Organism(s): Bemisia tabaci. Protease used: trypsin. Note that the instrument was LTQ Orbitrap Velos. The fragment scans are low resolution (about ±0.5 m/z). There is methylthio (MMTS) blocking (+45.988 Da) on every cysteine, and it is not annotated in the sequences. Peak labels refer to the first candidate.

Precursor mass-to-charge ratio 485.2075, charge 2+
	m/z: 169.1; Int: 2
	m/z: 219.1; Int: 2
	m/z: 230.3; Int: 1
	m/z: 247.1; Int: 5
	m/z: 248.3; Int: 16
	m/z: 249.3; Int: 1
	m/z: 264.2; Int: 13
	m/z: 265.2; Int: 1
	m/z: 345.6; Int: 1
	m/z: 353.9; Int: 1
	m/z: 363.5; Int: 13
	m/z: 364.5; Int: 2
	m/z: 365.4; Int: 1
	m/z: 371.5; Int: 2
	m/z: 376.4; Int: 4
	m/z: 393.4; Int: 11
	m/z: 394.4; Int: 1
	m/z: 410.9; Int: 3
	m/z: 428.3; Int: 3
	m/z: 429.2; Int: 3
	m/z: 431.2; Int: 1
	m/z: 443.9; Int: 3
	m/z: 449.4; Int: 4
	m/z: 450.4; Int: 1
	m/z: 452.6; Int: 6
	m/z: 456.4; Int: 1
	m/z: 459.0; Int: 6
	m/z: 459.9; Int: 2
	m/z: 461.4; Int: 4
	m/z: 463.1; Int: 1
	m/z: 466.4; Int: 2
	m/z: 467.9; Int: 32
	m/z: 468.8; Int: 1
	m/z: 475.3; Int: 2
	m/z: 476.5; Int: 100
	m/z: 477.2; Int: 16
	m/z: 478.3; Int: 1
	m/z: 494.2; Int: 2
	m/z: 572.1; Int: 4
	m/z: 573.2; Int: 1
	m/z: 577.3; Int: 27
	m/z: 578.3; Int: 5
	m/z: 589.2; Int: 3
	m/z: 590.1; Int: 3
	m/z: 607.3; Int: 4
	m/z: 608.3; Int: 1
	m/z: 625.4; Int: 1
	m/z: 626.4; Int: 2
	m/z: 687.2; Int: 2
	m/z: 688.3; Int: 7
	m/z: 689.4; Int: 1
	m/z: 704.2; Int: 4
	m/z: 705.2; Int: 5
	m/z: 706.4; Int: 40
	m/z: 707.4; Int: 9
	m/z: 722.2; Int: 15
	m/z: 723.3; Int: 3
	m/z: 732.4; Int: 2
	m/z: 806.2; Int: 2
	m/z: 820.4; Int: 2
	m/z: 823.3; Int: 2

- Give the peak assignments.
  247.1 b2-NH3 | 248.3 y2 | 264.2 b2 | 363.5 y3 | 364.5 y3 iso1 | 376.4 b3-NH3 | 393.4 b3 | 394.4 b3 iso1 | 410.9 y7++ | 466.4 a4 | 577.3 y5 | 578.3 y5 iso1 | 607.3 b5 | 608.3 b5 iso1 | 705.2 b6-NH3 | 706.4 y6 | 707.4 y6 iso1 | 722.2 b6 | 723.3 b6 iso1

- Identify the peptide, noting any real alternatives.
  CNETLDTK
Reliability: 90%

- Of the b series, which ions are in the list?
  b2, b3, b5 and b6.